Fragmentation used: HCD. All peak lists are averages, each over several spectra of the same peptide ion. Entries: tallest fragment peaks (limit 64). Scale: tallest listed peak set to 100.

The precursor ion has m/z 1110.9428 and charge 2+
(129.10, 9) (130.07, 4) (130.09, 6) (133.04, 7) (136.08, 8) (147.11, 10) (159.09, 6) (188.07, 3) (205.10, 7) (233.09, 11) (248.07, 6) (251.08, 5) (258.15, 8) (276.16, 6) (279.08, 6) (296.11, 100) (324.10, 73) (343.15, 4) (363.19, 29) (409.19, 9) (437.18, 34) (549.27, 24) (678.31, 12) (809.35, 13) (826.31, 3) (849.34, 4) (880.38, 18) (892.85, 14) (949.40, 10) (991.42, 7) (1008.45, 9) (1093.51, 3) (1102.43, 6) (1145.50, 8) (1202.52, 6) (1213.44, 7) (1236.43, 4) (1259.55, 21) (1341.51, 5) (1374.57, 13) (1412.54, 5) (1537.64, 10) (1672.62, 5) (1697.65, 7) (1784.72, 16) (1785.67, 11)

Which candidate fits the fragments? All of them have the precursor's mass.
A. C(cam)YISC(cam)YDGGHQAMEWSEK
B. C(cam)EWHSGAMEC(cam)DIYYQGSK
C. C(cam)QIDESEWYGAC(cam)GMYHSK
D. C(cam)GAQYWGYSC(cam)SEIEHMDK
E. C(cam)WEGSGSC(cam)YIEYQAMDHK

Option: A; peptide: C(cam)YISC(cam)YDGGHQAMEWSEK. Series b and y, matched ions: 24 for A, 1 for B, 1 for C, 1 for D and 1 for E.

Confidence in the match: 99%
Explained peaks:
mz,ion
129.10,y_1-H2O+
130.09,y_1-NH3+
133.04,a_1+
136.08,Y immonium
147.11,y_1+
159.09,W immonium
248.07,internal SC(cam)
258.15,y_2-H2O+
276.16,y_2+
296.11,a_2+
324.10,b_2+
363.19,y_3+
409.19,a_3+
437.18,b_3+
549.27,y_4+
678.31,y_5+
809.35,y_6+
849.34,y_14++
880.38,y_7+
892.85,y_15++
949.40,y_16++
991.42,y_8-NH3+
1008.45,y_8+
1102.43,precursor-NH3++
1145.50,y_9+
1202.52,y_10+
1213.44,b_10+
1259.55,y_11+
1341.51,b_11+
1374.57,y_12+
1412.54,b_12+
1537.64,y_13+
1672.62,b_14+
1697.65,y_14+
1784.72,y_15+